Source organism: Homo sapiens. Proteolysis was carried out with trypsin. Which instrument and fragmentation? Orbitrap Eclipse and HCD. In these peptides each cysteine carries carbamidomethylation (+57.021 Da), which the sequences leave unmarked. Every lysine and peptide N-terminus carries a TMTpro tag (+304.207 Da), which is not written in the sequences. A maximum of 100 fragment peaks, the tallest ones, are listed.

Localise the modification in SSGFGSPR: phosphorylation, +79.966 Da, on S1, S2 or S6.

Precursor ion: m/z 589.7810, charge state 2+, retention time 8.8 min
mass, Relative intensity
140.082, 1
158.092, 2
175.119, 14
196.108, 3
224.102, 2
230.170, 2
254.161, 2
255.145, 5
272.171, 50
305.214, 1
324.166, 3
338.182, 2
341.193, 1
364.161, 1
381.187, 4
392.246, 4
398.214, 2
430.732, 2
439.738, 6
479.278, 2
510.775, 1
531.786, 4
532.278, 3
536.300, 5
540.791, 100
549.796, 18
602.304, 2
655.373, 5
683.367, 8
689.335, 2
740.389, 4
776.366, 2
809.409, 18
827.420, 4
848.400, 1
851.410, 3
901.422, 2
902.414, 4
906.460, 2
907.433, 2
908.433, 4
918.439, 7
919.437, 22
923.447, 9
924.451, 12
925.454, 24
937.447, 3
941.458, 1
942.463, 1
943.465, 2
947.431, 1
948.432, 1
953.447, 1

The peptide is SSGFGS(ph)PR; the site is S6. Putting the modification on S6 matches b3 at 536.300, b4 at 683.367 and b5 at 740.389; putting it on S2 does not. The assignment to S6 agrees with b3 at 536.300, b4 at 683.367 and b5 at 740.389, while the assignment to S1 does not.

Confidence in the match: 99%
Explained peaks:
y1-NH3: 158.092
y1: 175.119
y2-H2O: 254.161
y2-NH3: 255.145
y2: 272.171
whole tag: 305.214
y3-H3PO4: 341.193
b1: 392.246
y4-H3PO4: 398.214
b2: 479.278
b3: 536.300
p-H3PO4++: 540.791
y6-H3PO4: 602.304
a4: 655.373
b4: 683.367
y7-H3PO4: 689.335
b5: 740.389
b6-H3PO4: 809.409
b7-H3PO4: 906.460